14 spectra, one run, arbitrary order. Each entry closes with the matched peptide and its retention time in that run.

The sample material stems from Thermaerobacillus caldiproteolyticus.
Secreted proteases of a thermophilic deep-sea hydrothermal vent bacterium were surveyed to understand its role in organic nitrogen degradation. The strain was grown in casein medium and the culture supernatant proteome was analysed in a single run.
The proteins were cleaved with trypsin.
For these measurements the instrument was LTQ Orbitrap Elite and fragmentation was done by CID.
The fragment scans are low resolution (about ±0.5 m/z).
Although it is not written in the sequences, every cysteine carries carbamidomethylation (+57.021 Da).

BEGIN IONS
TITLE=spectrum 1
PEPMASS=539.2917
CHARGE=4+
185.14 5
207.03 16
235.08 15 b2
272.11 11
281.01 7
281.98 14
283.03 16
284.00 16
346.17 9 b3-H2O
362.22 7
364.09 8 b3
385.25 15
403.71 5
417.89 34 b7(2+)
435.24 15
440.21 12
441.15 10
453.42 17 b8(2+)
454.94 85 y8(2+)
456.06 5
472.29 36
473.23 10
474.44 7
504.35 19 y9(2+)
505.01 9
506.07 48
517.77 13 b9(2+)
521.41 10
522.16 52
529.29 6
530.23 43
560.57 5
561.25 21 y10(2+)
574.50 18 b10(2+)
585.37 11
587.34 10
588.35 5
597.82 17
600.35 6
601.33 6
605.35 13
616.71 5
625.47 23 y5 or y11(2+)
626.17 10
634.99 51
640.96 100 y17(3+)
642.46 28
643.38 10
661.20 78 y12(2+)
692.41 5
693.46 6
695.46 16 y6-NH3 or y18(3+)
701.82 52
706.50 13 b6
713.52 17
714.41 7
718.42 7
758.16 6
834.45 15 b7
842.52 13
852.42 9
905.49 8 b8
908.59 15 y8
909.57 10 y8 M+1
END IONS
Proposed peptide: AYEKDVQAELVPVSHVIEK [99%]
RT: 72.7 min

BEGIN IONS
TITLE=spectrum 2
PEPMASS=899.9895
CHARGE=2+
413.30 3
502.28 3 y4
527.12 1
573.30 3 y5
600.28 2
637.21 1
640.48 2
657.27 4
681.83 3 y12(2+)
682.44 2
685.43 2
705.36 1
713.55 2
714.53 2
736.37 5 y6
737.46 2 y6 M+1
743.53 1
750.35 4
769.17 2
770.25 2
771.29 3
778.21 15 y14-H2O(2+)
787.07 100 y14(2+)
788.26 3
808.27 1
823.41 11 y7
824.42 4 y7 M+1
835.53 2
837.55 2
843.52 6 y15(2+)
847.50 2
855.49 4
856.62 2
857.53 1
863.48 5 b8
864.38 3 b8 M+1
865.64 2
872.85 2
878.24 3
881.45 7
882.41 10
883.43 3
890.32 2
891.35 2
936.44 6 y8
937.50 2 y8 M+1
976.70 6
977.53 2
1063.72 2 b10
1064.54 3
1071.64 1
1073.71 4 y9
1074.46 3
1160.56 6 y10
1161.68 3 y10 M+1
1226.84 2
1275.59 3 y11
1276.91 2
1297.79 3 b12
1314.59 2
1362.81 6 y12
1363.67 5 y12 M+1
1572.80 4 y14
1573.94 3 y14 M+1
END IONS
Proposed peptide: ILPISDSHLSYANQIK [99%]
RT: 73.7 min

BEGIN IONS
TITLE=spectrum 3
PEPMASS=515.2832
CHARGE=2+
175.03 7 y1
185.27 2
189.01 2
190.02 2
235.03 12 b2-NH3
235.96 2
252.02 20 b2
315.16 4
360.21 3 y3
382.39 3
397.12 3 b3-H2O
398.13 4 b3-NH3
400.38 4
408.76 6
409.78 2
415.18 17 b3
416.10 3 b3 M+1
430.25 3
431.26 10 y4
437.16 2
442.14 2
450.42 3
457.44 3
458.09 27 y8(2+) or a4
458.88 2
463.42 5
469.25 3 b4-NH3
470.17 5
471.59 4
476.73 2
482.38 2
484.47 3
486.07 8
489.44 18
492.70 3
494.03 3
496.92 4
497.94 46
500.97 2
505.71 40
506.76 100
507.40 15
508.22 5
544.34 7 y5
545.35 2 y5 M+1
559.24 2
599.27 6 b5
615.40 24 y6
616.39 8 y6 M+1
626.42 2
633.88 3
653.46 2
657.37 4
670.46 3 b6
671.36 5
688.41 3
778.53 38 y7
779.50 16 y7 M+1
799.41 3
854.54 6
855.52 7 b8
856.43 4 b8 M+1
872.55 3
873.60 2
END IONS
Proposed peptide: NHYAIAGKR [99%]
RT: 18.1 min

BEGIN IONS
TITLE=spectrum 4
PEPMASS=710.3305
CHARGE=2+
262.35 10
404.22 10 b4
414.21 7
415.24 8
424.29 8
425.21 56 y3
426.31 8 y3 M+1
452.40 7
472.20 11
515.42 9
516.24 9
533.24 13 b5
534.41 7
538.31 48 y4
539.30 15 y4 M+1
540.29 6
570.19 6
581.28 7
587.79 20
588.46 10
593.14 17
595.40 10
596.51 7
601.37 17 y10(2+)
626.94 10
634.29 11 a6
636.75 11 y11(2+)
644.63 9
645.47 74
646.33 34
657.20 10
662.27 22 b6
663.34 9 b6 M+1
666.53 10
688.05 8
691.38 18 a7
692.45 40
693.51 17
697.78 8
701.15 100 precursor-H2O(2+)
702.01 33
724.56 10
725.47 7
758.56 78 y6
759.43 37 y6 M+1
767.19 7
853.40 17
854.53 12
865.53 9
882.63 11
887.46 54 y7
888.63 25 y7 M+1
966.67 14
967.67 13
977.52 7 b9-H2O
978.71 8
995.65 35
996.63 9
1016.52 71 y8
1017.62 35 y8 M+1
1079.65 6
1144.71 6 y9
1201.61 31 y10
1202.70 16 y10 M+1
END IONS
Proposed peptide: FAGQEEGYIYSR [99%]
RT: 56.2 min

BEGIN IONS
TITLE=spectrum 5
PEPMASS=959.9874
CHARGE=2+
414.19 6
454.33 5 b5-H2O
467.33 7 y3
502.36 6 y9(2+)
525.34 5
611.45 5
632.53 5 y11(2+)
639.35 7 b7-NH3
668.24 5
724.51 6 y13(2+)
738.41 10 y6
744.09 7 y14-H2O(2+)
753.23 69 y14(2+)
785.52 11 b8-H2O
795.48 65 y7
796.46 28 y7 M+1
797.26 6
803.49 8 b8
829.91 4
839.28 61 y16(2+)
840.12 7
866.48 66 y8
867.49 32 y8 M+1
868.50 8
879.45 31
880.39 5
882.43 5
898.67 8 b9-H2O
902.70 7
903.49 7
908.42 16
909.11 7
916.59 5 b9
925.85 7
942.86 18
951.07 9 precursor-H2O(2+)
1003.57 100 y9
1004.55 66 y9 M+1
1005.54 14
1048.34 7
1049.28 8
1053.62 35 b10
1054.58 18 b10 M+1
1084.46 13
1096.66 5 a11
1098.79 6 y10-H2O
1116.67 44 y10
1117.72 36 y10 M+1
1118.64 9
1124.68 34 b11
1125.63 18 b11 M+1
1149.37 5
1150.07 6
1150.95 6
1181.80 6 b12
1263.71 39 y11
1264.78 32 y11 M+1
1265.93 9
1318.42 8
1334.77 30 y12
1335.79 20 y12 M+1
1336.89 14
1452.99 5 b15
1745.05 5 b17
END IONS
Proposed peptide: LEGDGLAFLHAGGTIYER [99%]
RT: 84.1 min

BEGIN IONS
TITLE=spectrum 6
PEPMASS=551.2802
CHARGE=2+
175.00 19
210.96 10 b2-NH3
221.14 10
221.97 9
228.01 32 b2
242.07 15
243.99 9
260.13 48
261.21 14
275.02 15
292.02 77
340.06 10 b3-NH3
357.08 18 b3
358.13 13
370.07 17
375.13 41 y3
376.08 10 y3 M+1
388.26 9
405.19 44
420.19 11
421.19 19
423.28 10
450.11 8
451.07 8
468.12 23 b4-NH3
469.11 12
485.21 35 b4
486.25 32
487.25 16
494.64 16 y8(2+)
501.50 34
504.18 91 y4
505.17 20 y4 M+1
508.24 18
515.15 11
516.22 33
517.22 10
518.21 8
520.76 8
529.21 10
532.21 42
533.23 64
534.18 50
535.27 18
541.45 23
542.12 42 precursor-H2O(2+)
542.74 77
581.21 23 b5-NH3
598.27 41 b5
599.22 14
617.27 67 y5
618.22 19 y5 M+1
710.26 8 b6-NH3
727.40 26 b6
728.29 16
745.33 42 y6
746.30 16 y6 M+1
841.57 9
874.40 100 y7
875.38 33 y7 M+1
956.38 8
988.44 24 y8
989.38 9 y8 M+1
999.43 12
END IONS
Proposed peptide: INEQIENNK [99%]
RT: 24.0 min

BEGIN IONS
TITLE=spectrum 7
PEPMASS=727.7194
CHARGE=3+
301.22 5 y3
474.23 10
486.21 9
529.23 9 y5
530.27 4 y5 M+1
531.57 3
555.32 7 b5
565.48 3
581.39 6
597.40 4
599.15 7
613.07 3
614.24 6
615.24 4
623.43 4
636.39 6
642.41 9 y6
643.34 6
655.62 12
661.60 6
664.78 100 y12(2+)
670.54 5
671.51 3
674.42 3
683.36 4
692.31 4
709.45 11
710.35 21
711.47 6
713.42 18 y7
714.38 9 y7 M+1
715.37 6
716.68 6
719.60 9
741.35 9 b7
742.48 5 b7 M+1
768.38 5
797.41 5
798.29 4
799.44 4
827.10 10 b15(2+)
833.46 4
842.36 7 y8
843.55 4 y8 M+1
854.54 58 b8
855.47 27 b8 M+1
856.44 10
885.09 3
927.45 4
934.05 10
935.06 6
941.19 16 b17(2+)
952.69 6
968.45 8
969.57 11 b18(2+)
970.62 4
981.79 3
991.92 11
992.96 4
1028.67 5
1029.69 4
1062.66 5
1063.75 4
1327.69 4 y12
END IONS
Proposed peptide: KVVDIDAIPSDWEALDIGPK [99%]
RT: 86.9 min

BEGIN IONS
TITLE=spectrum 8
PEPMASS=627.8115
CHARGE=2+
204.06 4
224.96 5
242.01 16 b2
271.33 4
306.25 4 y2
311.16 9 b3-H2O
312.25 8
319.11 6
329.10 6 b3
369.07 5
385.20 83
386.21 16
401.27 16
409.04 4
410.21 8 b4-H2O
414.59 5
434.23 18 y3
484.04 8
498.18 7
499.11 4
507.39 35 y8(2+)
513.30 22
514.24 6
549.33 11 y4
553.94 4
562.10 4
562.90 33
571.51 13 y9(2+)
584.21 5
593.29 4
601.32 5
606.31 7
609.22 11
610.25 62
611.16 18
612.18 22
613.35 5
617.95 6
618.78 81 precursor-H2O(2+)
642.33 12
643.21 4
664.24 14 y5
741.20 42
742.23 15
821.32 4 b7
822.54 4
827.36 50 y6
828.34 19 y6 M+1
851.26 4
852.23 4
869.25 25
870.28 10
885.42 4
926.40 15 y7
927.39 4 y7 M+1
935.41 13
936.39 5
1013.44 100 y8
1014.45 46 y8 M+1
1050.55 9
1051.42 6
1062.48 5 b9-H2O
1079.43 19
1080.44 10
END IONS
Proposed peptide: IQSVYDDKMR [99%]
RT: 35.0 min

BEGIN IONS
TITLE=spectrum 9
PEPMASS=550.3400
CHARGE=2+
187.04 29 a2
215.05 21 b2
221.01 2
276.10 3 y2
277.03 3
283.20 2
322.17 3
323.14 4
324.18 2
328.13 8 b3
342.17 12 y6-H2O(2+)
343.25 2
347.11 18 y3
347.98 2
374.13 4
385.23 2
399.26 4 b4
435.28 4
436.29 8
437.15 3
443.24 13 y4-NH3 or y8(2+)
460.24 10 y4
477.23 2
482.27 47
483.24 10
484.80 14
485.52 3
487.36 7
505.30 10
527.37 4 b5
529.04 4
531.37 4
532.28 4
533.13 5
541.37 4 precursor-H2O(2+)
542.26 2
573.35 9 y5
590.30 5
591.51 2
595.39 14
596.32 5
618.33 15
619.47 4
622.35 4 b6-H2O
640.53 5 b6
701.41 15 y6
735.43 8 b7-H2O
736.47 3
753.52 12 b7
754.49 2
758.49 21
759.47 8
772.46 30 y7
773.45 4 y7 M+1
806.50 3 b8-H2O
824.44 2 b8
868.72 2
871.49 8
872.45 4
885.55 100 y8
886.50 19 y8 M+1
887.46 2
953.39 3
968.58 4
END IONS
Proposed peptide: TILAQILAEK [99%]
RT: 86.3 min

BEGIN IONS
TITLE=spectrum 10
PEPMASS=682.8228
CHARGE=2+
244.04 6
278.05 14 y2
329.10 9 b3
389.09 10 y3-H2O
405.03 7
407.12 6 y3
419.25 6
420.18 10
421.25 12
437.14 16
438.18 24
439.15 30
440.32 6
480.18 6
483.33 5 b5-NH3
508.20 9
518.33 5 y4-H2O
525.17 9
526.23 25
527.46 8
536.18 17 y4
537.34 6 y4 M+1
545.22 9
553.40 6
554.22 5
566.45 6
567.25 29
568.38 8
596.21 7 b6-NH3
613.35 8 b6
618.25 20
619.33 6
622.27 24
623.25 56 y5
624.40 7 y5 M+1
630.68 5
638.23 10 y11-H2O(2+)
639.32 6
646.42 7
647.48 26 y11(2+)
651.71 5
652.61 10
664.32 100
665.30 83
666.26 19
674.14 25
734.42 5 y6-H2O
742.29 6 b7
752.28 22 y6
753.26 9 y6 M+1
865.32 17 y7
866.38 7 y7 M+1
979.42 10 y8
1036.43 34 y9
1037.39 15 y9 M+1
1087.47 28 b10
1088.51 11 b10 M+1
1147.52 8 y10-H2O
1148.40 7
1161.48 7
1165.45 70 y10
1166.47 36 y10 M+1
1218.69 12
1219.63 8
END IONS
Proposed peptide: AKEGNLESEEMK [99%]
RT: 25.0 min

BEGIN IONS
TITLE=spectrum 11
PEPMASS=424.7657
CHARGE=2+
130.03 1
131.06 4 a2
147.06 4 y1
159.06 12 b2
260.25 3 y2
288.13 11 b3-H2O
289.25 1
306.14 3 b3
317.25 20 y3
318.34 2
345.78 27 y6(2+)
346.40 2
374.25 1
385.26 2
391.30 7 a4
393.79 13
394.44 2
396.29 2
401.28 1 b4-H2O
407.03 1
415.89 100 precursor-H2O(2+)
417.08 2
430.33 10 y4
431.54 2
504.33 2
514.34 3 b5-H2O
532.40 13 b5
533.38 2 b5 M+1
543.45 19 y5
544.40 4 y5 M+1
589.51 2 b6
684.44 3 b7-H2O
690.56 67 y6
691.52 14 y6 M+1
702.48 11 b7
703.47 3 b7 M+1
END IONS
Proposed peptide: GTFLLGIK [99%]
RT: 84.0 min

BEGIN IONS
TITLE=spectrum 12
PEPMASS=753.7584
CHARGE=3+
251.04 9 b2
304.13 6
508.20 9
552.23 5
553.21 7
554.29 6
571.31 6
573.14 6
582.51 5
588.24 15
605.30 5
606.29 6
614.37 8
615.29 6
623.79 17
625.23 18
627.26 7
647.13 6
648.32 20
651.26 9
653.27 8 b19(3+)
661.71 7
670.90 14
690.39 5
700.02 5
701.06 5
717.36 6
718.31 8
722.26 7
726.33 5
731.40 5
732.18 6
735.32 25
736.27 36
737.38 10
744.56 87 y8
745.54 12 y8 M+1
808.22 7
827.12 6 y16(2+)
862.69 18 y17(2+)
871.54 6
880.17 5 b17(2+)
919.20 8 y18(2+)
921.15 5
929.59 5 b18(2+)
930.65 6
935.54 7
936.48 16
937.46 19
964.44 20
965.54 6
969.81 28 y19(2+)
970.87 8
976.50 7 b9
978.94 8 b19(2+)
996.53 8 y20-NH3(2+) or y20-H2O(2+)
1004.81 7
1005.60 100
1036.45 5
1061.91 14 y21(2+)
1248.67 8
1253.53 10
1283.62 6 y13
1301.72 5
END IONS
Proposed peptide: HLATLANRVPNVNDATAVVVGK [98%]
RT: 74.9 min

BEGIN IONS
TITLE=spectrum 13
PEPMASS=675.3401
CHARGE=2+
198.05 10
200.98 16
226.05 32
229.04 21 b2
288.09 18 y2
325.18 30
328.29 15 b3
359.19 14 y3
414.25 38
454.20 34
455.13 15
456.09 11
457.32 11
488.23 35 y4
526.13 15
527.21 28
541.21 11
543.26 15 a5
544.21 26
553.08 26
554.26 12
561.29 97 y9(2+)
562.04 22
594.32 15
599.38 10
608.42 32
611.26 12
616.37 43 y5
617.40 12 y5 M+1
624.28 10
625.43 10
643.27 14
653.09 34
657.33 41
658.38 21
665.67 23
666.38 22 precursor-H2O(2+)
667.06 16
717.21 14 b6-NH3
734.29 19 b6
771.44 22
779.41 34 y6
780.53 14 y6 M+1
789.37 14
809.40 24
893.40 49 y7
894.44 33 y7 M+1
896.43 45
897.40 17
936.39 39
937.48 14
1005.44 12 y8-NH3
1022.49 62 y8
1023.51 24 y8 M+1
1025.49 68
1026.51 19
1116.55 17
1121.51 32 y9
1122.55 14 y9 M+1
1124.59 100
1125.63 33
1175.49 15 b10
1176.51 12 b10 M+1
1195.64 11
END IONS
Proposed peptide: DIVENYQEALR [99%]
RT: 74.4 min

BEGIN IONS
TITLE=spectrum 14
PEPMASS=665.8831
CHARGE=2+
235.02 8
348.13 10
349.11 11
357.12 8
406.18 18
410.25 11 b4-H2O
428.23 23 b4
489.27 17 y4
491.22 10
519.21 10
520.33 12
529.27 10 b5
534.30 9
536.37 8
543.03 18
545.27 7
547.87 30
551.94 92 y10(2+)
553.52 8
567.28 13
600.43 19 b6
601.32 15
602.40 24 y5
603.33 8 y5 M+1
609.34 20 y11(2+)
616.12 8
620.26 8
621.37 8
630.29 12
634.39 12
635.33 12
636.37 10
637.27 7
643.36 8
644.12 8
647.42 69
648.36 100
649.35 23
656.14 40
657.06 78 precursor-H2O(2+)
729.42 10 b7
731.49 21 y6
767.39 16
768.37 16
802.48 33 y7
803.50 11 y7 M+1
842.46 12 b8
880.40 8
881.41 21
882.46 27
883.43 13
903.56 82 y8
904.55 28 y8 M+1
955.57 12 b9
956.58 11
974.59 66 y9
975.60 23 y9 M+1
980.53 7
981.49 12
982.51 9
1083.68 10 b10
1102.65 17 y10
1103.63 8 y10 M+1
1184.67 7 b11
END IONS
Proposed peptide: IDKATAELLQTK [99%]
RT: 51.1 min